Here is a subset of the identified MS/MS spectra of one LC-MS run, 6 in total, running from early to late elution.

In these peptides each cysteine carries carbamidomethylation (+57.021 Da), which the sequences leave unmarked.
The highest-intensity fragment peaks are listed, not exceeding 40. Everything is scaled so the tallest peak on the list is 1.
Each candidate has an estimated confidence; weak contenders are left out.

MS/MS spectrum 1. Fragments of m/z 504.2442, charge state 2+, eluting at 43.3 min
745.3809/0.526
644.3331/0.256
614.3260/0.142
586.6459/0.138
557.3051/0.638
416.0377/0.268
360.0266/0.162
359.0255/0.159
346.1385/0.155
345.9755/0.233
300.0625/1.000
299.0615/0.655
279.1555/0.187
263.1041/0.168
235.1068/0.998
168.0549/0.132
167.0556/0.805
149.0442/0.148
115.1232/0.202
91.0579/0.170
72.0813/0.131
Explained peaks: 557.3051 = y5+, 279.1555 = y5++, 644.3331 = y6+, 745.3809 = y7+, 263.1041 = b2+, 346.1385 = b3-H2O+, 235.1068 = a2+
First choice: DFTSPTSPR (90%)
Formula: C43H66N12O16 | Calculated mass: 1006.4720 Da | Share of listed intensity explained: 40% | Neutral mass: 1006.474 Da

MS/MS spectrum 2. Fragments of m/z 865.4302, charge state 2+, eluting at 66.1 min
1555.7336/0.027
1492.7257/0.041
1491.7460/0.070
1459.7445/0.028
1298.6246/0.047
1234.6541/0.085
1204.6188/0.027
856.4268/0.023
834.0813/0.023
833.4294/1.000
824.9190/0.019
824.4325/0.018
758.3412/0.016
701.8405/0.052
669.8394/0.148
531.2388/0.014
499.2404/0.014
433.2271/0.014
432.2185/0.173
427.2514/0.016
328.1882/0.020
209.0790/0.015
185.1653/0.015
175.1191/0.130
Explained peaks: 175.1191 = y1+, 432.2185 = y4+, 758.3412 = y7+, 531.2388 = y9++, 701.8405 = y12++, 328.1882 = b3+, 427.2514 = b4+, 1298.6246 = b11+, 1555.7336 = b14+, 499.2404 = y9-CH4SO++, 669.8394 = y12-CH4SO++, 1491.7460 = b14-CH4SO+, 185.1653 = a2+, 833.4294 = precursor-CH4SO++, 856.4268 = precursor-H2O++
First choice: IVDVLEM(ox)RPNDAADR (90%)
Formula: C71H120N22O26S | Calculated mass: 1728.8465 Da | Share of listed intensity explained: 87% | Neutral mass: 1728.846 Da

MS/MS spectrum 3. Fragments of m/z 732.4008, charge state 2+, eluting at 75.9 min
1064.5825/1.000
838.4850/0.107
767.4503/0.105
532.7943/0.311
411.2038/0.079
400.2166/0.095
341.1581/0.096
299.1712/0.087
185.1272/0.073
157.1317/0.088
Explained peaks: 767.4503 = y7+, 838.4850 = y8+, 1064.5825 = y10+, 532.7943 = y10++, 185.1272 = b2+, 299.1712 = b3+, 400.2166 = b4+, 157.1317 = a2+
First choice: IANTPEALAAHLSR (90%)
Formula: C63H106N20O20 | Calculated mass: 1462.7892 Da | Share of listed intensity explained: 91% | Neutral mass: 1462.787 Da

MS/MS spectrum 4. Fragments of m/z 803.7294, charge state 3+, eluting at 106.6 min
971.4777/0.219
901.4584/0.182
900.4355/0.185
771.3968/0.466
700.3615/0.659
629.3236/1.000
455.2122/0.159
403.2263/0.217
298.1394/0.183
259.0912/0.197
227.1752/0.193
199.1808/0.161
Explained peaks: 403.2263 = y5+, 629.3236 = y7+, 700.3615 = y8+, 771.3968 = y9+, 900.4355 = y10+, 971.4777 = y11+, 227.1752 = b2+, 199.1808 = a2+, 259.0912 = int(EE), 298.1394 = int(APE), 455.2122 = int(PVEE)
First choice: LLPVEEVEAEEEAAEAAPEAGGAK (90%)
Formula: C103H165N25O41 | Calculated mass: 2408.1595 Da | Share of listed intensity explained: 95% | Neutral mass: 2408.166 Da

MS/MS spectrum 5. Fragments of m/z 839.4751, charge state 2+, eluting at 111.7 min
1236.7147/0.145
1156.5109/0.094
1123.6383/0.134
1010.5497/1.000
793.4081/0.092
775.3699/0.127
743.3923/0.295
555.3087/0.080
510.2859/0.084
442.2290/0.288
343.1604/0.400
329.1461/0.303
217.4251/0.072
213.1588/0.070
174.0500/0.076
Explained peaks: 743.3923 = y7+, 1010.5497 = y10+, 1123.6383 = y11+, 1236.7147 = y12+, 343.1604 = b3+, 442.2290 = b4+, 555.3087 = b5+, 213.1588 = int(VL), 329.1461 = int(NDV)
First choice: INDVLLPGLPEEAVAK (90%)
Formula: C76H128N18O24 | Calculated mass: 1676.9349 Da | Share of listed intensity explained: 83% | Neutral mass: 1676.936 Da

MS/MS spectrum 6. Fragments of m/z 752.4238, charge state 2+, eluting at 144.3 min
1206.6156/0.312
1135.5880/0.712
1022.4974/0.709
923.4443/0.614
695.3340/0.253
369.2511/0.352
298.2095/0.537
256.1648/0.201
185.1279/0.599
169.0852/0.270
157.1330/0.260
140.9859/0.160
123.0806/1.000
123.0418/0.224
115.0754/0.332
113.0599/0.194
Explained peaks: 695.3340 = y5+, 923.4443 = y7+, 1022.4974 = y8+, 1135.5880 = y9+, 1206.6156 = y10+, 185.1279 = b2+, 298.2095 = b3+, 369.2511 = b4+, 157.1330 = a2+, 256.1648 = int(ALA)
First choice: IALAIVDLVEEYR (99%)
Formula: C69H114N16O21 | Calculated mass: 1502.8344 Da | Share of listed intensity explained: 68% | Neutral mass: 1502.833 Da

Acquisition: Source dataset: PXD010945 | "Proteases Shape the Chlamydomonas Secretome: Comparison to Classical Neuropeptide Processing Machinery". The sample was prepared from Chlamydomonas reinhardtii. Soluble secretome of mating Chlamydomonas reinhardtii gametes (plus and minus mixed) was analysed to find proteases and cleaved extracellular matrix proteins such as pherophorins. Proteins were fractionated by SDS-PAGE gel slices and identified by LC-MS/MS. Runs are replicate secretome preparations without a comparison between conditions. Sample details: material: soluble secretome of mating gametes; extract: SDS-PAGE gel slice, tryptic digest. The peptides result from digestion with trypsin. The mass spectrometer was Orbitrap Fusion.